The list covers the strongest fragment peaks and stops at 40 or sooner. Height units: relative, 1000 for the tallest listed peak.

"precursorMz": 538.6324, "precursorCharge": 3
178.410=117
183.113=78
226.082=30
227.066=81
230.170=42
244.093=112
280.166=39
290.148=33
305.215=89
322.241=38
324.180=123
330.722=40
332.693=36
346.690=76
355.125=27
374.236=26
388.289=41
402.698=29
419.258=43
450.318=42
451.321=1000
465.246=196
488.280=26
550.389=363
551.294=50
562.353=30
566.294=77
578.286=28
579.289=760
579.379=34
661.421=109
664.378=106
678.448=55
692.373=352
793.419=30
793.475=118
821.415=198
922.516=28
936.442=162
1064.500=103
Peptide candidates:
#1 [TMTpro]-C[Carbamidomethyl]NLEDQVK[TMTpro] (0.99)
Modifications: a TMTpro tag on the N-terminus, carbamidomethylation on C1 and a TMTpro tag on K8 | Formula: C56[13C]14H118N14[15N]4O22S | Error: +0.9 ppm | Measured neutral mass: 1612.875 Da | Order taken from the database: none
Assignments:
451.321: y1
579.289: b2
550.389: y2
692.373: b3
821.415: b4
465.246: b1
936.442: b5
793.475: y4
244.093: int(DQ)
661.421: y3-NH3
664.378: a3
1064.500: b6
305.215: tag ion
678.448: y3
551.294: a2
793.419: a4
922.516: y5

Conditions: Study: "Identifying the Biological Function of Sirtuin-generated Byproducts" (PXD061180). This sample is of Homo sapiens origin. Experimental condition: strain: HCT116; material: cell lysate; extract: soluble fraction after 48-58 °C heat gradient; multiplexed treatments: water control, O-acetyl-ADP-ribose, ADP-ribose, nicotinamide, NAD, AMP (1 mM each). The protease here was trypsin. MS2 spectra: HCD, acquired on Orbitrap Fusion Lumos.